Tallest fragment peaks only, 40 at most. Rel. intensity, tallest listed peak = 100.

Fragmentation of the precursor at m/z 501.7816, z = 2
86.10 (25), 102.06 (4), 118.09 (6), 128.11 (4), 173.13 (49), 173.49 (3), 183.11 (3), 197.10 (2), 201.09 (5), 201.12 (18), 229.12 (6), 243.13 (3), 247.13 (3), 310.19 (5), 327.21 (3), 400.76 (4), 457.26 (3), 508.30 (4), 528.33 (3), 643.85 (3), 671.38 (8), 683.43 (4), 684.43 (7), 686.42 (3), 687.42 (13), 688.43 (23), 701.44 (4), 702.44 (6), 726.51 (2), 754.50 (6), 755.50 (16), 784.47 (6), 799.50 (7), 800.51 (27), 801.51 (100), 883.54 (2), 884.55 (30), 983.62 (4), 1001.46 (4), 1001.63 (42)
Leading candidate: SLM(ox)PLLLEA
Match probability: 0.90
Mods: oxidation on M3 | Chemical formula: C45H79N9O14S | Precursor mass error: +1.9 ppm | Intensity explained: 25% | Cleavages seen: 3 of 8 | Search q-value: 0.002 | Organism: Homo sapiens
Peaks accounted for: 201.12 = b(2); 671.38 = b(6); 784.47 = b(7); 201.09 = y(2)-H2O; 183.11 = b(2)-H2O; 173.13 = a(2); 86.10 = imm L/I; 102.06 = imm E

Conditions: Source species: Homo sapiens. Sample details: run type: fraction series; strain: SK-N-MC expressing HLA-A*02:01; material: cells; health: Ewing sarcoma; treatment: untreated; extract: HLA class I peptides (bb7.2 immunoprecipitation); fraction: 4. The samples were not digested with a protease. Recorded on Orbitrap Fusion.